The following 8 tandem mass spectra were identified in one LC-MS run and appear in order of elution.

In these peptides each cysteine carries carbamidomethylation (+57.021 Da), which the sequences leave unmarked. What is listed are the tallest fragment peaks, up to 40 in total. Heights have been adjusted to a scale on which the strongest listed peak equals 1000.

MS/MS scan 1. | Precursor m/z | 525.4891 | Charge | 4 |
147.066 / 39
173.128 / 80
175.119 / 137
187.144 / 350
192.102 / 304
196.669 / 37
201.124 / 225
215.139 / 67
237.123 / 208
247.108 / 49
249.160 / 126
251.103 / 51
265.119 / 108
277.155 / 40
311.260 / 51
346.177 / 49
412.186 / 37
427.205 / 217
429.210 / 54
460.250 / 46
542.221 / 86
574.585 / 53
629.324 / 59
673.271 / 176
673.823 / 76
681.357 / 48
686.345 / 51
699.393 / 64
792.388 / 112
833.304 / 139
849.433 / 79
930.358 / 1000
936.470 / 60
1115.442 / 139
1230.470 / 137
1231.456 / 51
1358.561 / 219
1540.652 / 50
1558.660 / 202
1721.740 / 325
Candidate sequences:
  YTIYSIKDGQPCMDHDR (0.99)
Theoretical neutral mass: 2097.9248 Da
Protein: leucine--tRNA ligase (SMACR_08166, A0A8S8ZKG9)
Precursor neutral mass: 2097.927 Da
What each peak is:
* 175.119 = y1
* 427.205 = y3
* 673.271 = y5
* 833.304 = y6
* 930.358 = y7
* 1115.442 = y9
* 1230.470 = y10
* 1358.561 = y11
* 1721.740 = y14
* 574.585 = y14(3+)
* 265.119 = b2
* 247.108 = b2-H2O
* 237.123 = a2
* 173.128 = internal SI-CO
* 187.144 = internal TI-CO
* 201.124 = internal SI
* 215.139 = internal TI
* 249.160 = internal IY-CO
* 251.103 = internal YS
* 277.155 = internal IY
* 429.210 = internal KDGQ

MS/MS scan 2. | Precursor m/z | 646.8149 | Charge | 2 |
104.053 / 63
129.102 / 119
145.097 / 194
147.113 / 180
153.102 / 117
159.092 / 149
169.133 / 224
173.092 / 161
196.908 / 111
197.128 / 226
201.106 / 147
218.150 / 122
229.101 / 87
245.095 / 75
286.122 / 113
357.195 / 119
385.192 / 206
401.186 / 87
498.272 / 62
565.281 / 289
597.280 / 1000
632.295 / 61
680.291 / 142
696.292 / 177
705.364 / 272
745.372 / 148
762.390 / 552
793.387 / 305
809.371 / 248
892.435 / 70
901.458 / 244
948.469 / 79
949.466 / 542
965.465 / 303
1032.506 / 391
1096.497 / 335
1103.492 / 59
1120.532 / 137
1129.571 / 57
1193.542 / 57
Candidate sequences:
  VPM(ox)GVLSEDMAK (0.95)
Theoretical neutral mass: 1291.6152 Da
Protein: acetyl-CoA C-acyltransferase (SMACR_03432, A0A8S8ZM99)
Precursor neutral mass: 1291.615 Da
What each peak is:
* 147.113 = y1
* 218.150 = y2
* 680.291 = y6
* 892.435 = y8
* 949.466 = y9
* 1096.497 = y10
* 1193.542 = y11
* 597.280 = y11(2+)
* 197.128 = b2
* 401.186 = b4
* 129.102 = y1-H2O
* 1032.506 = y10-CH4SO
* 565.281 = y11-CH4SO(2+)
* 169.133 = a2
* 245.095 = internal PM(ox)
* 104.053 = imm M

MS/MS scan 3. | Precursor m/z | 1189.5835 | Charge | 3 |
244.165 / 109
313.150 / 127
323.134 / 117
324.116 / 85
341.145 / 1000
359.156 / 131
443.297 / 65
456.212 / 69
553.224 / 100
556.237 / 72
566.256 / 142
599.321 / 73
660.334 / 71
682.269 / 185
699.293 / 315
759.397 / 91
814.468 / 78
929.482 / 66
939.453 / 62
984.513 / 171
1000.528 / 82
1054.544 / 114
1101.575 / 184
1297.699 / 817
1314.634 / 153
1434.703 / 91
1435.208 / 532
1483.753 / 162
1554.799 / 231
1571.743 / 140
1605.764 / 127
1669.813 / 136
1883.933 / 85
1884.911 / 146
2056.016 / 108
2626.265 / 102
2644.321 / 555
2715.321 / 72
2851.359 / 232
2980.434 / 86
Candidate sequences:
  (ac)-TTNPNEPGAPLYSQAVSQDAGEPVTADEIEKAPK (0.90)
Theoretical neutral mass: 3565.7060 Da
Protein: Uncharacterized protein (SMACR_01450, A0A8S8ZVA0)
Precursor neutral mass: 3565.729 Da
What each peak is:
* 244.165 = y2
* 443.297 = y4
* 814.468 = y7
* 929.482 = y8
* 1000.528 = y9
* 1101.575 = y10
* 1297.699 = y12
* 1483.753 = y14
* 1554.799 = y15
* 1669.813 = y16
* 1884.911 = y18
* 1434.703 = y28(2+)
* 359.156 = b3
* 456.212 = b4
* 699.293 = b6
* 2626.265 = y25-NH3
* 2980.434 = y29-NH3
* 341.145 = b3-H2O
* 553.224 = b5-NH3
* 682.269 = b6-NH3
* 313.150 = internal TNP
* 566.256 = internal PNEPGA
* 599.321 = internal PGAPLY
* 660.334 = internal PLYSQA

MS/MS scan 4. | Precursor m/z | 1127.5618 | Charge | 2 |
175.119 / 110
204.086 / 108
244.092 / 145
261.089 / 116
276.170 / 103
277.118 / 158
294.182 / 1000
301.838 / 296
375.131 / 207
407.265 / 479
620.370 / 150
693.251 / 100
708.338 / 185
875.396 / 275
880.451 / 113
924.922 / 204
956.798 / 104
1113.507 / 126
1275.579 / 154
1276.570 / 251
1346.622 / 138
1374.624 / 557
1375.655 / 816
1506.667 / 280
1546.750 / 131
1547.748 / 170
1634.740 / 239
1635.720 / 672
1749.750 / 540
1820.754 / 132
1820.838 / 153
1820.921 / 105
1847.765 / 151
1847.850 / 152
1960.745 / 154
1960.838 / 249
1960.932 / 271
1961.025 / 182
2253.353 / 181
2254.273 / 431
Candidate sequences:
  FEFQRPYGSYVMENVLFK (0.90)
Theoretical neutral mass: 2253.0929 Da
Protein: 2-methylcitrate dehydratase (SMACR_01359, A0A8S8ZW27)
Precursor neutral mass: 2253.109 Da
What each peak is:
* 294.182 = y2
* 407.265 = y3
* 620.370 = y5
* 880.451 = y7
* 1546.750 = y13
* 277.118 = b2
* 708.338 = b5
* 1275.579 = b10
* 1374.624 = b11
* 1634.740 = b13
* 1847.850 = b15
* 1960.932 = b16
* 276.170 = y2-H2O
* 375.131 = internal MEN
* 1547.748 = y13 13C

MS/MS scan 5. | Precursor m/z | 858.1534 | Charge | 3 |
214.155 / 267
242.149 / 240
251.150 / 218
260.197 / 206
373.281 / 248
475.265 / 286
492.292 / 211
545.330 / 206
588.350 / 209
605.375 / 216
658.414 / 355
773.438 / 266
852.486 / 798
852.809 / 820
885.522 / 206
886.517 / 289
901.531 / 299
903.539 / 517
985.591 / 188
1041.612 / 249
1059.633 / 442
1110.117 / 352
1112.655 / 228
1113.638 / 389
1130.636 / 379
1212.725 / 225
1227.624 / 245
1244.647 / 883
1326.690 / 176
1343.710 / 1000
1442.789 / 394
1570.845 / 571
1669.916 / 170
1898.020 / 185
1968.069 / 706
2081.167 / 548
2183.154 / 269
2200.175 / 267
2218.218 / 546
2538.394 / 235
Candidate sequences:
  QIIHLINAVGAVVNNDKDIGDLLK (0.99)
Theoretical neutral mass: 2571.4384 Da
Protein: Alpha-1,4 glucan phosphorylase (SMACR_09126, A0A8S8ZGG3)
Precursor neutral mass: 2571.438 Da
What each peak is:
* 260.197 = y2
* 373.281 = y3
* 545.330 = y5
* 658.414 = y6
* 773.438 = y7
* 901.531 = y8
* 1244.647 = y11
* 1343.710 = y12
* 1442.789 = y13
* 1570.845 = y15
* 1669.916 = y16
* 1968.069 = y19
* 2081.167 = y20
* 2218.218 = y21
* 242.149 = b2
* 492.292 = b4
* 605.375 = b5
* 903.539 = b8
* 1059.633 = b10
* 2200.175 = b21
* 1227.624 = y11-NH3
* 1326.690 = y12-NH3
* 475.265 = b4-NH3
* 588.350 = b5-NH3
* 885.522 = b8-H2O
* 886.517 = b8-NH3
* 985.591 = b9-NH3
* 1041.612 = b10-H2O
* 1112.655 = b11-H2O
* 1113.638 = b11-NH3
* 1212.725 = b12-NH3
* 1898.020 = b18-NH3
* 2183.154 = b21-NH3
* 214.155 = a2
* 852.486 = parent-NH3(3+)
* 251.150 = internal IH

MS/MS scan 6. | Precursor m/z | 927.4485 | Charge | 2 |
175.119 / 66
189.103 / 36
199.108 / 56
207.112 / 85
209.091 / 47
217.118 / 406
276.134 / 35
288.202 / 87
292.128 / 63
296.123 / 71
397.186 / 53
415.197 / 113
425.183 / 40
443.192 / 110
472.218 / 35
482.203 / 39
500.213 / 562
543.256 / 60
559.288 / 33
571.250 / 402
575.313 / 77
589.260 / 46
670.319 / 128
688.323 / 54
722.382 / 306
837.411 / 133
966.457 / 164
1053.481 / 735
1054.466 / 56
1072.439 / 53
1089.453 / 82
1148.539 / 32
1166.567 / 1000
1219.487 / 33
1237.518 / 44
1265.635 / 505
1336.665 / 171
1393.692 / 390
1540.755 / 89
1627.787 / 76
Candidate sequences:
  EPSFGAVLSEDFGTEIR (0.99)
Theoretical neutral mass: 1852.8843 Da
Protein: Sulfite reductase [NADPH] subunit beta (SMACR_07163, A0A8S8ZTY8)
Precursor neutral mass: 1852.882 Da
What each peak is:
* 175.119 = y1
* 288.202 = y2
* 575.313 = y5
* 722.382 = y6
* 837.411 = y7
* 966.457 = y8
* 1053.481 = y9
* 1166.567 = y10
* 1265.635 = y11
* 1336.665 = y12
* 1393.692 = y13
* 1540.755 = y14
* 1627.787 = y15
* 589.260 = b6
* 688.323 = b7
* 209.091 = b2-H2O
* 296.123 = b3-H2O
* 443.192 = b4-H2O
* 500.213 = b5-H2O
* 571.250 = b6-H2O
* 670.319 = b7-H2O
* 199.108 = a2
* 276.134 = internal FGA
* 292.128 = internal SFG
* 559.288 = internal PSFGAV

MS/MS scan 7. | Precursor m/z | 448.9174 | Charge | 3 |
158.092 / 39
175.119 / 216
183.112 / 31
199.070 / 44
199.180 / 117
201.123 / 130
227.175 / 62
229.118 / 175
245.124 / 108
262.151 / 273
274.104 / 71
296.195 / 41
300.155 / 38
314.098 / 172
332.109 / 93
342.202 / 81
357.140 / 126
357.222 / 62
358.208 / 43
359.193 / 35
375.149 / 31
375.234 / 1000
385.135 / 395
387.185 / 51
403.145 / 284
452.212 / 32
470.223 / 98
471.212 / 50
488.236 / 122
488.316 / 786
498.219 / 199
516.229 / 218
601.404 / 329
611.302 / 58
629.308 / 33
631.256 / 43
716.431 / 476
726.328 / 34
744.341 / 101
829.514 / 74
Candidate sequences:
  ESDAIIDLLLSR (0.99)
Theoretical neutral mass: 1343.7296 Da
Protein: Uncharacterized protein (SMACR_00483, A0A8S8ZWY2)
Precursor neutral mass: 1343.730 Da
What each peak is:
* 175.119 = y1
* 262.151 = y2
* 375.234 = y3
* 488.316 = y4
* 601.404 = y5
* 716.431 = y6
* 829.514 = y7
* 332.109 = b3
* 403.145 = b4
* 516.229 = b5
* 629.308 = b6
* 744.341 = b7
* 158.092 = y1-NH3
* 245.124 = y2-NH3
* 357.222 = y3-H2O
* 358.208 = y3-NH3
* 199.070 = b2-H2O
* 314.098 = b3-H2O
* 385.135 = b4-H2O
* 498.219 = b5-H2O
* 611.302 = b6-H2O
* 726.328 = b7-H2O
* 375.149 = a4
* 488.236 = a5
* 183.112 = internal LS-H2O
* 199.180 = internal II-CO
* 201.123 = internal LS
* 227.175 = internal II
* 229.118 = internal ID
* 274.104 = internal SDA
* 300.155 = internal DAI
* 342.202 = internal IID
* 387.185 = internal SDAI

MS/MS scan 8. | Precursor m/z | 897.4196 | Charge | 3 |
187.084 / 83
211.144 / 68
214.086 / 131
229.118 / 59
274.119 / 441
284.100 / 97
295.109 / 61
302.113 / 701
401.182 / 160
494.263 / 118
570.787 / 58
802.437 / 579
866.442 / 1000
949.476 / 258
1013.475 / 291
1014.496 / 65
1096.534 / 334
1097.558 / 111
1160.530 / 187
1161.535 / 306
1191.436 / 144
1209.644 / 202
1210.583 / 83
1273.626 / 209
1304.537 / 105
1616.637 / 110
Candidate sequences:
  DWVESDTDDQLLLFM(ox)PFQSM(ox)LK (0.90)
Theoretical neutral mass: 2689.2292 Da
Protein: PITH domain-containing protein (SMACR_05952, A0A8S8ZSY9)
Precursor neutral mass: 2689.237 Da
What each peak is:
* 494.263 = y4
* 866.442 = y7
* 1013.475 = y8
* 1273.626 = y10
* 302.113 = b2
* 401.182 = b3
* 1191.436 = b10
* 1304.537 = b11
* 949.476 = y8-CH4SO
* 284.100 = b2-H2O
* 274.119 = a2
* 229.118 = internal VE
* 295.109 = internal FM(ox)

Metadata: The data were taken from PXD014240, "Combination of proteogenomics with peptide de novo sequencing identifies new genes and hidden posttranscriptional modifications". Sample origin: Sordaria macrospora. Conditions of this sample: strain: R19027 (wild type); genotype: wild type; genome: PRJNA391581; material: mycelium; time: 7 days; medium: BMM liquid medium; method: trypsin digestion, pH 8. The peptides result from digestion with trypsin.